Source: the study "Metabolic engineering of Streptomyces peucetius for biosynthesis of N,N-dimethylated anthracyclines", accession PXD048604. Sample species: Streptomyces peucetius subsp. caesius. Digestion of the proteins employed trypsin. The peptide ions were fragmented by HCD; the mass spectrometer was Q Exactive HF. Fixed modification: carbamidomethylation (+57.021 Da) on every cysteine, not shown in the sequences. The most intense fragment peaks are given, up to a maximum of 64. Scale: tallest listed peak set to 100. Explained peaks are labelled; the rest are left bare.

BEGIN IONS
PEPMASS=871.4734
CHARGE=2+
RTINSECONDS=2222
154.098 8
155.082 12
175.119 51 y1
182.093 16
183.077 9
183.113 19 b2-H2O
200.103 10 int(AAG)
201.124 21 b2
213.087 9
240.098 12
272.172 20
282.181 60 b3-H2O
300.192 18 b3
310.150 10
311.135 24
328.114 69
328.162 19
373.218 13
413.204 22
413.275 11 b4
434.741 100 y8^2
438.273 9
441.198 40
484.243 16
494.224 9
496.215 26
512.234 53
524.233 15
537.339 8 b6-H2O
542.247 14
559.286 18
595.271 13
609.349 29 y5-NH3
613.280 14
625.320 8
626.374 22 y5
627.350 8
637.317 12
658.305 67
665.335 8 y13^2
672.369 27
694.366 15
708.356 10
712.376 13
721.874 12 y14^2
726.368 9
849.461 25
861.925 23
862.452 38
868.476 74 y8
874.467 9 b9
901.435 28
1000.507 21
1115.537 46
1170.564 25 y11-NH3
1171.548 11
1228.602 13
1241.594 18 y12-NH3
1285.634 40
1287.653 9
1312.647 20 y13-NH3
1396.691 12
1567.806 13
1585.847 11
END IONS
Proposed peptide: VTVIAAGFDGGQPPTRR
Certainty: fairly high, 90%
Other candidates: none in contention
Modified residues: none; Monoisotopic mass: 1740.9271 Da; Backbone bonds with an ion: 6 of 16; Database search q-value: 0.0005; Precursor neutral mass: 1740.932 Da